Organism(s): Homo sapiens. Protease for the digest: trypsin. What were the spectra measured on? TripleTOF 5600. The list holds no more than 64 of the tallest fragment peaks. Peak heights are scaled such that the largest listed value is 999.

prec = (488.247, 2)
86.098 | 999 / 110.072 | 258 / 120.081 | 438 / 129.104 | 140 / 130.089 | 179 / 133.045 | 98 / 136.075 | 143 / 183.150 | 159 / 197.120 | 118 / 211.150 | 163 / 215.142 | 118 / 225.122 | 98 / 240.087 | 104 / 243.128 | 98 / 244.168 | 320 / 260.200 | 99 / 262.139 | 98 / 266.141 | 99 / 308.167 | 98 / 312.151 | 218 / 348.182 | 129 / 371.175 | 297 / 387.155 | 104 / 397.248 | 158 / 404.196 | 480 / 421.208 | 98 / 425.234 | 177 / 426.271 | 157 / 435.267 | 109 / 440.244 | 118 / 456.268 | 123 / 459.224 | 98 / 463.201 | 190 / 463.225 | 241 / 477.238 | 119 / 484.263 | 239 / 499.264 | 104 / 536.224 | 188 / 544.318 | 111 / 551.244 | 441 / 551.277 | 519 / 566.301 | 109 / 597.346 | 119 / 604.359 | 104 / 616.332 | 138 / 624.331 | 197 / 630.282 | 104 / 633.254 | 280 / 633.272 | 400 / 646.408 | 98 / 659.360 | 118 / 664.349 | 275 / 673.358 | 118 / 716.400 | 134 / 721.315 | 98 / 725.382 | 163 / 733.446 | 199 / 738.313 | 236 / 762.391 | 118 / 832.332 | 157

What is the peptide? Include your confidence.
[Gln->pyro-Glu]-QSLLFC[Carbamidomethyl]PK
Conf.: fairly confident
Also possible: -

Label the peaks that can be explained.
imm. L/I	86.10
y3	404.20
imm. F	120.08
y2	244.17
y5	664.35
b3	312.15
b4	425.23
y1-H2O	129.10